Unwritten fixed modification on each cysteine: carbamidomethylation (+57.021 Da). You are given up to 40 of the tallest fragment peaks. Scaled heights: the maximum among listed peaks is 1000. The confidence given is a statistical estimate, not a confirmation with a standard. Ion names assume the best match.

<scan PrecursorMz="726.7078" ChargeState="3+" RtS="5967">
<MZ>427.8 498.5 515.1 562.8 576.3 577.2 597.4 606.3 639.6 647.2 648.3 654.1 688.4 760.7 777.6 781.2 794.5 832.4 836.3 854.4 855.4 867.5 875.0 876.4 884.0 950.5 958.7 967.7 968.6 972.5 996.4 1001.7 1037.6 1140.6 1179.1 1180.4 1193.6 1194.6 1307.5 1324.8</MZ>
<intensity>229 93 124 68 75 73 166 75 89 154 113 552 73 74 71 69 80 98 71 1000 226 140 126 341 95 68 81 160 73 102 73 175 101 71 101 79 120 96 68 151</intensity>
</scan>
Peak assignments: [(515.1, "y5"), (854.4, "y8"), (427.8, "y8++"), (867.5, "b8"), (562.8, "b10++"), (606.3, "b11++"), (1324.8, "b12"), (832.4, "b15++"), (876.4, "b16++"), (1001.7, "b18++"), (836.3, "y8-H2O"), (950.5, "y9-NH3"), (1193.6, "b11-H2O"), (597.4, "b11-H2O++"), (654.1, "b12-H2O++"), (498.5, "b9++ or a5"), (855.4, "y8 isotope"), (1194.6, "b11-H2O isotope")]
ID: GIEILNQVQESLPELSNHAS
Reliability: 0.90
Close rivals: none close
Formula: C93H152N26O34
Intensity explained: 65%
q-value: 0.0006
From protein: Inter-alpha-trypsin inhibitor heavy chain H1 (ITIH1, P19827)
Neutral mass: 2177.102 Da
Cleavage: one end was not made by the enzyme

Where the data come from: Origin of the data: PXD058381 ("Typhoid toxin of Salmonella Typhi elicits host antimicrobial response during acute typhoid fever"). The biological material was derived from Homo sapiens. Recorded for this sample: material: blood plasma, immunodepleted of 14 abundant proteins. Protease for the digest: trypsin. The instrument in this experiment was LTQ Orbitrap Elite; ions were fragmented by CID. Expect fragment mass errors of up to 0.5 m/z.